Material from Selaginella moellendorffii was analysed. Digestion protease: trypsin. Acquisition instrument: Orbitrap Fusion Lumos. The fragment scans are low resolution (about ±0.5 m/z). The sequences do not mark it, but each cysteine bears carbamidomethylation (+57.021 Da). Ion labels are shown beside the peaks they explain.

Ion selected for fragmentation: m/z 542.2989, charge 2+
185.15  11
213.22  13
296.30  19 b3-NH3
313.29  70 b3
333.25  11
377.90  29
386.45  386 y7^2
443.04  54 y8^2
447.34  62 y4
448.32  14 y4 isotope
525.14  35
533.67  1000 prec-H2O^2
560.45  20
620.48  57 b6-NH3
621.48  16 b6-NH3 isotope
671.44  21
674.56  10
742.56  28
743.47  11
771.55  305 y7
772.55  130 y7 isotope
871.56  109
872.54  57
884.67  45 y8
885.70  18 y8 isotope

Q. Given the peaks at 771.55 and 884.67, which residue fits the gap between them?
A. Observed 113.12, residue mass 113.08, matched to leucine or isoleucine (L/I).

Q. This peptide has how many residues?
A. It has 10 residues.

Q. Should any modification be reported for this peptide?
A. The answer is no.

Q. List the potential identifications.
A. QALPNINSAR [very high, 99%]

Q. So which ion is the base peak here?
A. m/z 533.67 is assigned as prec-H2O^2, that is, the whole peptide after loss of water.

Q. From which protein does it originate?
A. Peroxidase (SELMODRAFT_132915, D8T675), residues 82 to 91.

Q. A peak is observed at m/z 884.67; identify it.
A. m/z 884.67 represents y8, namely the last 8 residues (LPNINSAR), charge 1+.